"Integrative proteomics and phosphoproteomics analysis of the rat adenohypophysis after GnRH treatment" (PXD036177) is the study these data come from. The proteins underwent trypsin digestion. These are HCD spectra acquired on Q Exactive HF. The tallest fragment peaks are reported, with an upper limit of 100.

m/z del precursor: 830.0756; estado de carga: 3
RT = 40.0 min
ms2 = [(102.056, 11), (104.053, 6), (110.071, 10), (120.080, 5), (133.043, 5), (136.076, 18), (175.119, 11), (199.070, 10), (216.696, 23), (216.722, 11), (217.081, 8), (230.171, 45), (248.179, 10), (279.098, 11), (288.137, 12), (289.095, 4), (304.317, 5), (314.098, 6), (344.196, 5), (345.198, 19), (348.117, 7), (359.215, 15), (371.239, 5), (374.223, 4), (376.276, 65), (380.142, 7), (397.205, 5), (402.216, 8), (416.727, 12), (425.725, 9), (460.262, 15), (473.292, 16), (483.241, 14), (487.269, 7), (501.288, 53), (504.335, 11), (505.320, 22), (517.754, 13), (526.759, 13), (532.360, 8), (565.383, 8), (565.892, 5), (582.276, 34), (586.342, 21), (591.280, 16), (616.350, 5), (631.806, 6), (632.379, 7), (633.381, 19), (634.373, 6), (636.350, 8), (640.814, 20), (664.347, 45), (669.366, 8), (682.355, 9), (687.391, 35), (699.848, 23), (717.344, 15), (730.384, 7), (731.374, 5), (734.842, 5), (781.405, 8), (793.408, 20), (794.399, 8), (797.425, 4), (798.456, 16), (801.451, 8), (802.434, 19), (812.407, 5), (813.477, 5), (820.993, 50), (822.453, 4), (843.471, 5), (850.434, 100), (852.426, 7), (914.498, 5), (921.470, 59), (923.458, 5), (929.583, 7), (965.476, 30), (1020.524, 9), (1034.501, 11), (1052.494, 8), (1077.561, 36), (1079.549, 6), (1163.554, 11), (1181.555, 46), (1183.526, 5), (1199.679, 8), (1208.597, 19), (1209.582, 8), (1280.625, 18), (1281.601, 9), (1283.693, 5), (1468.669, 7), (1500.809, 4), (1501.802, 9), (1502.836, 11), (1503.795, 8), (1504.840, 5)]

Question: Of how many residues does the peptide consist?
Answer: The peptide has 19 residues.

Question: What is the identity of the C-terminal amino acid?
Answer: K, that is, lysine.

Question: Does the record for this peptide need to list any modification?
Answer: Yep: a TMT 6/10/11-plex tag on the N-terminus, carbamidomethylation on C16 and a TMT 6/10/11-plex tag on K19.

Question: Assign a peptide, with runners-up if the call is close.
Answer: [+229.1629]-AADVTYDSEVMGVAGC[+57.0215]QEK[+229.1629] 99%

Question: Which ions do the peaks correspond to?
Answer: y1 376.276 | y2 505.320 | y3 633.381 | y4 793.408 | y4++ 397.205 | y5++ 425.725 | y6 921.470 | y7 1020.524 | y8 1077.561 | y9 1208.597 | b3 487.269 | b4 586.342 | b5 687.391 | b6 850.434 | b7 965.476 | b8 1052.494 | b9 1181.555 | b10 1280.625 | b12 1468.669 | y3-NH3 616.350 | b5-H2O 669.366 | b8-H2O 1034.501 | b9-H2O 1163.554 | a6 822.453 | int(SE-H2O) 199.070 | int(SE) 217.081 | int(YD) 279.098 | int(VMG) 288.137 | int(C[+57.0215]Q) 289.095 | imm(E) 102.056 | imm(M) 104.053 | imm(C(cam)) 133.043 | imm(Y) 136.076 | whole tag 230.171

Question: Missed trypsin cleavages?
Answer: Missed cleavages: none.

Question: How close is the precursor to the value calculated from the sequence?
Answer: The calculated m/z comes out at 830.0749, for an error of +0.9 ppm.

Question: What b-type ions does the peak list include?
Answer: b3, b4, b5, b6, b7, b8, b9, b10 and b12.